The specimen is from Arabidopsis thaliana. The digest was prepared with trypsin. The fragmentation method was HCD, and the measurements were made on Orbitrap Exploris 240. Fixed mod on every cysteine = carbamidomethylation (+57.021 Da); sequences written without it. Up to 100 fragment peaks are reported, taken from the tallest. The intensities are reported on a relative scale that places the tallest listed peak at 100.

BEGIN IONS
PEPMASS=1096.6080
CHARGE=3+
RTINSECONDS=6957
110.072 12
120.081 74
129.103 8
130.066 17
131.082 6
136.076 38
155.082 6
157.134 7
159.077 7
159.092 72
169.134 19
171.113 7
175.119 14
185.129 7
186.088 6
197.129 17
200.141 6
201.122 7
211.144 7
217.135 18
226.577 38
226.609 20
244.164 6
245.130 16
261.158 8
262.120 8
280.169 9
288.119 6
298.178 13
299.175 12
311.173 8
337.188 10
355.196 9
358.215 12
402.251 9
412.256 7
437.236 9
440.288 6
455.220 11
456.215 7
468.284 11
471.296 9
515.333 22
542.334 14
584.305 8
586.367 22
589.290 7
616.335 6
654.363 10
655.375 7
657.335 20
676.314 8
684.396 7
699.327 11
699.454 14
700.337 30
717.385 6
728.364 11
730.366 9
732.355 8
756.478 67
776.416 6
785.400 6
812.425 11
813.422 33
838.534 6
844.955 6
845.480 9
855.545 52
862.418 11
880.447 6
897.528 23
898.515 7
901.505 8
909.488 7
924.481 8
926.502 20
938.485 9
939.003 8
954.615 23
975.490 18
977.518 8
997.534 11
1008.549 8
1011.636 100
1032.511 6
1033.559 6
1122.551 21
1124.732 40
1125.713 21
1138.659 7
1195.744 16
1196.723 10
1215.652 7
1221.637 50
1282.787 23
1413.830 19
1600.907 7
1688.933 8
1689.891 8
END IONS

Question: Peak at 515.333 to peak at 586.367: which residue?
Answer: The interval measures 71.034 and matches alanine (A), residue mass 71.037.

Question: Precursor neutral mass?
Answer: Applying (m/z − 1.00728) × 3 yields 3286.802 Da.

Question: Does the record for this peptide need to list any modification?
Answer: None.

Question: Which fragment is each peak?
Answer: y1+ +R at 175.119 | y3+ +NL at 402.251 | y4+ +L at 515.333 | y5+ +A at 586.367 | y6+ +L at 699.454 | y7+ +G at 756.478 | y8+ +V at 855.545 | y9+ +V at 954.615 | y10+ +G at 1011.636 | y11+ +L at 1124.732 | y12+ +A at 1195.744 | y13+ +S at 1282.787 | y14+ +M at 1413.830 | b3+ +WLH at 437.236 | b4+ +F at 584.305 | b6+ +FM at 862.418 | b7+ +L at 975.490 | b8+ +F at 1122.551 | b9+ +V at 1221.637 | b14+ at 1688.933 | b14++ at 844.955 | y8-NH3+ at 838.534 | TG-CO internal at 131.082 | AL-CO internal at 157.134 | TG internal at 159.077 | VP-CO internal at 169.134 | GL internal at 171.113 | AL internal at 185.129 | VP internal at 197.129 | VT internal at 201.122 | PVT-H2O internal at 280.169 | PVT internal at 298.178 | ALN internal at 299.175 | LALN internal at 412.256 | PVTGL internal at 468.284 | PVTGLW internal at 654.363 | imm(H) at 110.072 | imm(F) at 120.081 | imm(W) at 159.092

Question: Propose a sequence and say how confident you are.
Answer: WLHFFMLFVPVTGLWMSALGVVGLALNLR
Estimated confidence: 99%